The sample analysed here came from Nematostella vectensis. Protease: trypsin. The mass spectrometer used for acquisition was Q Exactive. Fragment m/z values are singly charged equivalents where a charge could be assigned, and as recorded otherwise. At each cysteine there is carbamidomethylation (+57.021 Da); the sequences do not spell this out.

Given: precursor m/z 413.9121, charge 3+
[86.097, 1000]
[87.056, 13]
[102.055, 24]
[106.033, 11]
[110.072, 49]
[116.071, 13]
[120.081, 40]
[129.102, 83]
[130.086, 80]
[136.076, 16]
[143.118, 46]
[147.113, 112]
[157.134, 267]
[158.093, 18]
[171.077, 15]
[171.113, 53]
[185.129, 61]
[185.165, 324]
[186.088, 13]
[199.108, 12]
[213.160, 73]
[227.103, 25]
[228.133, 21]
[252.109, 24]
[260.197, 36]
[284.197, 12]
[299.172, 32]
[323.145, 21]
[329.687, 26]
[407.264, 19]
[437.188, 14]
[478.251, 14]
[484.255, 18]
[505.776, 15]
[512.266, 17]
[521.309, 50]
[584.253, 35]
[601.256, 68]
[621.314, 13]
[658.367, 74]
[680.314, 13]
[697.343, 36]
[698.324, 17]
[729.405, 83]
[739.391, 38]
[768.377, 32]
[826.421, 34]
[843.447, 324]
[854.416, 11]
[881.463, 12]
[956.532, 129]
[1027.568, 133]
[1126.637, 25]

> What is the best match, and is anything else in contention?
IVAINAHNFLK
Conf.: 99%

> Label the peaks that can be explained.
86.10 is L/I immonium, 87.06 is N immonium, 110.07 is H immonium, 120.08 is F immonium, 129.10 is y1-H2O, 130.09 is y1-NH3, 143.12 is int(VA-CO), 147.11 is y1, 157.13 is int(AI-CO), 158.09 is int(NA-CO), 171.11 is int(VA), 185.13 is int(AI), 185.17 is a2, 186.09 is int(NA), 213.16 is b2, 228.13 is int(IN), 252.11 is int(HN), 260.20 is y2, 284.20 is b3, 299.17 is int(AIN), 323.15 is int(NAH), 329.69 is y5^2, 407.26 is y3, 437.19 is int(NAHN), 505.78 is y9-NH3^2, 512.27 is int(HNFL), 521.31 is y4, 658.37 is y5, 729.41 is y6, 826.42 is y7-NH3, 843.45 is y7, 956.53 is y8, 1027.57 is y9, 1126.64 is y10

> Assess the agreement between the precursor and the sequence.
Theoretical m/z 413.9118; mass error +0.7 ppm.

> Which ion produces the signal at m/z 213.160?
m/z 213.160 corresponds to b2, i.e. the first 2 residues (IV), charge 1+.

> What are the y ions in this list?
y1, y2, y3, y4, y5, y6, y7, y8, y9 and y10.

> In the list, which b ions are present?
b2 and b3.